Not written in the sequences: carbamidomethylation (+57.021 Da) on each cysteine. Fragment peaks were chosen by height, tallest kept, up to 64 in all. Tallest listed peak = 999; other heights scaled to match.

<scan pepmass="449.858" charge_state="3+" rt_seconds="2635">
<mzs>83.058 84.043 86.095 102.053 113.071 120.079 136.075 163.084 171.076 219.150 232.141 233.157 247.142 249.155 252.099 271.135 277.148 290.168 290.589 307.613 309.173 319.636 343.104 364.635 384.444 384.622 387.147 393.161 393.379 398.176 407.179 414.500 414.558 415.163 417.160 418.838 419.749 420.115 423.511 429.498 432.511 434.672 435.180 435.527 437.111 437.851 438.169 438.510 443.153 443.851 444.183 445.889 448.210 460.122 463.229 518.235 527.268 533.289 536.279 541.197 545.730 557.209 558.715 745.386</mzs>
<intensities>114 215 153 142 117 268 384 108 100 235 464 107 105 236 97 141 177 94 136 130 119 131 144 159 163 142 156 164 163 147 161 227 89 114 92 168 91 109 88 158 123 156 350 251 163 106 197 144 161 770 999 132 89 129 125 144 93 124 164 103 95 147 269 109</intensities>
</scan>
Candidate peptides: no reliable match
Measured neutral mass: 1346.552 Da

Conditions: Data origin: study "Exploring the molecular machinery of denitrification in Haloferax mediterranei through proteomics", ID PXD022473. Sample source (organism): Haloferax mediterranei ATCC 33500. Conditions of this sample: strain: R-4 (ATCC 33500); material: membrane fraction (detergent micelles); genotype: wild type; treatment: anaerobic with 50 mM nitrate (denitrifying); time: 6 days anaerobic incubation; medium: 20% salt water with 0.5% yeast extract; extract: Triton X-100 solubilised membrane proteins; method: reversed-phase peptide LC, positive ESI QTOF, Auto MS/MS. Protein cleavage by trypsin. Fragmentation type: CID.